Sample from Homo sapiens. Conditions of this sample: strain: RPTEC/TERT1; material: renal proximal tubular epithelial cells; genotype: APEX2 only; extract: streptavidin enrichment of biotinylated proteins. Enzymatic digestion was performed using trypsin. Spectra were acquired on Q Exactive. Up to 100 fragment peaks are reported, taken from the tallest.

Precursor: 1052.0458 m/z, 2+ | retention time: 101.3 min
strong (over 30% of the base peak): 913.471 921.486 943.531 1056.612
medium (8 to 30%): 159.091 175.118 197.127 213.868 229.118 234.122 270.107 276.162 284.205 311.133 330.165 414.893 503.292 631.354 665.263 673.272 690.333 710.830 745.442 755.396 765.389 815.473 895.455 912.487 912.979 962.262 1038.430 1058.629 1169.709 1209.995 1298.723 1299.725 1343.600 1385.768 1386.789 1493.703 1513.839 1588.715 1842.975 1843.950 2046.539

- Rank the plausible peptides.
  NFPGSSQSEIIQAIQNLTR (confident, 99%)

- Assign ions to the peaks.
  - y1, 175.118
- y2, 276.162
- y4, 503.292
- y5, 631.354
- y7, 815.473
- y8, 943.531
- y9, 1056.612
- y10, 1169.709
- y11, 1298.723
- y12, 1385.768
- y13, 1513.839
- y17^2, 921.486
- y17-H2O^2, 912.487
- y17-NH3^2, 912.979
- a2, 234.122
- int(SEI), 330.165
- y11 isotope, 1299.725

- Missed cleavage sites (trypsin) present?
  Count: 0.

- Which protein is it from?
  Rho guanine nucleotide exchange factor 28 (ARHGEF28, Q8N1W1), residues 1363 to 1381.

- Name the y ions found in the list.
  y1, y2, y4, y5, y7, y8, y9, y10, y11, y12, y13 and y17.

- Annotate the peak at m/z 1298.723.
  m/z 1298.723 = y11; the last 11 residues (EIIQAIQNLTR), charge 1+.